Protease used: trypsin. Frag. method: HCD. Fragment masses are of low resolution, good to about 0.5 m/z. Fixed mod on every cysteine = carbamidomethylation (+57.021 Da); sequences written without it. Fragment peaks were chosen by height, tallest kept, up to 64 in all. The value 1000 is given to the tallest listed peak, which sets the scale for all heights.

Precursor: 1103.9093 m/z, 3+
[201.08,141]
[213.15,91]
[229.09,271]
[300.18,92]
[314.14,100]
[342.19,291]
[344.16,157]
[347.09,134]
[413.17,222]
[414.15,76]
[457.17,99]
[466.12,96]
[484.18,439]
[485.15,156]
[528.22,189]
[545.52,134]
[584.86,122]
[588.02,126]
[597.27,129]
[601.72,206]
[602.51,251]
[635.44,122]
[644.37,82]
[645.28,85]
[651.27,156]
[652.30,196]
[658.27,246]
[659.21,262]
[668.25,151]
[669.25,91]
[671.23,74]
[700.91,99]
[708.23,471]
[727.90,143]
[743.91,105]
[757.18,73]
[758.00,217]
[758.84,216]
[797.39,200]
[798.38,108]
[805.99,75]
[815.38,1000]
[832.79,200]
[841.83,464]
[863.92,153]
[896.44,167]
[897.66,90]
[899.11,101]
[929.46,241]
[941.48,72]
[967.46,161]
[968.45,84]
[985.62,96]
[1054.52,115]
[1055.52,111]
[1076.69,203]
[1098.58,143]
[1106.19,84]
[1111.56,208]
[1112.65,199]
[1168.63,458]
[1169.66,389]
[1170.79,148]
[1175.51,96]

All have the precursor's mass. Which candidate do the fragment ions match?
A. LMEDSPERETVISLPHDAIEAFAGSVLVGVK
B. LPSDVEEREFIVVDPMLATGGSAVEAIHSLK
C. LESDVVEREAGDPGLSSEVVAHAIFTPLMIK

Option: B; peptide: LPSDVEEREFIVVDPMLATGGSAVEAIHSLK.

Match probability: 0.99
What each peak is: [(347.09, "y3"), (413.17, "b4"), (414.15, "b4 isotope"), (484.18, "y4"), (485.15, "y4 isotope"), (528.22, "b9++ or y10++"), (584.86, "y12++"), (597.27, "y5"), (601.72, "b10++"), (635.44, "y13++"), (658.27, "b11++"), (668.25, "y6"), (671.23, "y14++"), (708.23, "b12++"), (727.90, "y15++"), (757.18, "b13++"), (797.39, "y7"), (798.38, "y7 isotope"), (805.99, "b14-H2O++"), (815.38, "b14++"), (841.83, "y17++"), (863.92, "b15++"), (896.44, "y8"), (899.11, "y18++"), (929.46, "b16++"), (967.46, "y9"), (968.45, "y9 isotope"), (985.62, "b17++"), (1054.52, "y10"), (1111.56, "y11"), (1168.63, "y12"), (1169.66, "y12 isotope")]